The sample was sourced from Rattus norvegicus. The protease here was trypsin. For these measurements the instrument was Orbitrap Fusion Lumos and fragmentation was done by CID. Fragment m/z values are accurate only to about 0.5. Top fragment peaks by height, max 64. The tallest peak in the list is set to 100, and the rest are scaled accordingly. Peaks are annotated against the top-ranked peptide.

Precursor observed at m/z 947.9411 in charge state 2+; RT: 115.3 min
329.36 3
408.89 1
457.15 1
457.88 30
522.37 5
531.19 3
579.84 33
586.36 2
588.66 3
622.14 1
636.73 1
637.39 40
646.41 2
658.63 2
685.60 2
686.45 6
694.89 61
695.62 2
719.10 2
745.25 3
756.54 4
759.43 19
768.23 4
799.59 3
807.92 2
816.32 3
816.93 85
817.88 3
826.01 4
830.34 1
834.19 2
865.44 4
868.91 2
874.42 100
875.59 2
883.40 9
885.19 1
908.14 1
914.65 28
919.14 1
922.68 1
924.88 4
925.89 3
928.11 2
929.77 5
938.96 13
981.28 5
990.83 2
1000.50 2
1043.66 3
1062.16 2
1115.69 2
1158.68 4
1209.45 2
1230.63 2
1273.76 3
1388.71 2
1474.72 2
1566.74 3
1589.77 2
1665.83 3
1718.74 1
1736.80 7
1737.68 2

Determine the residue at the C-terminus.
That is glutamate (E).

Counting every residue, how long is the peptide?
12 residues long.

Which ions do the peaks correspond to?
981.28 is y8 | 1209.45 is y10 +LD | 1566.74 is y11 +K[+229.1629] | 329.36 is b1 +[+229.1629]-V | 686.45 is b2 +K[+229.1629] | 799.59 is b3 +L | 914.65 is b4 +D | 1043.66 is b5 +E | 1158.68 is b6 +D | 579.84 is b6^2+ | 1273.76 is b7 +D | 637.39 is b7^2+ | 1388.71 is b8 +D | 694.89 is b8^2+ | 759.43 is b9^2+ +E | 816.93 is b10^2+ +D | 874.42 is b11^2+ +D | 834.19 is y7-H2O | 938.96 is prec-H2O^2+

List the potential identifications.
[+229.1629]-VK[+229.1629]LDEDDDEDDE 0.99